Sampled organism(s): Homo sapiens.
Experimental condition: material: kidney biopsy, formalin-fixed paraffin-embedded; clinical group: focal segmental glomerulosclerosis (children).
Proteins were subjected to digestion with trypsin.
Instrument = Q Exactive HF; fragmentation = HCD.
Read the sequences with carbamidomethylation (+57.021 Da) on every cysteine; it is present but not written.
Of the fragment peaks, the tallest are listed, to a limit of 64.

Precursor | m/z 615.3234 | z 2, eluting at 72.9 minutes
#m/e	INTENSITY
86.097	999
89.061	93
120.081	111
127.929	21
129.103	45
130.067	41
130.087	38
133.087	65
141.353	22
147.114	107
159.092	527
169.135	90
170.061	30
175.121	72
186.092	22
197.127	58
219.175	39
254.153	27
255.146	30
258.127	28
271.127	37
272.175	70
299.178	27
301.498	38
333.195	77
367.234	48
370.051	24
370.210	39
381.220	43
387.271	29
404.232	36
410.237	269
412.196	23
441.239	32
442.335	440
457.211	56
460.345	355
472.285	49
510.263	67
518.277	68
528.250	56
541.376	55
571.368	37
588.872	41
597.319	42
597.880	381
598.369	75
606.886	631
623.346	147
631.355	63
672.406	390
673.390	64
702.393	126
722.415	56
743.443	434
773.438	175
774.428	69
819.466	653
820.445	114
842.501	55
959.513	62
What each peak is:
- imm. L/I, 86.10
- imm. W, 159.09
- y(7), 773.44
- y(6), 702.39
- y(1), 147.11
- y(2), 333.20
- y(4), 518.28
- y(5), 631.36
- y(8), 959.51
- b(4), 528.25
- b(3), 457.21
- y(1)-H2O, 129.10
- internal-AALN, 370.21
- y(1)-NH3, 130.09
- b(2), 271.13
- y(3), 404.23
Putative IDs: {"(fo)-ELWAALNAWK": "leaning, 75%"}
Neutral mass: 1228.632 Da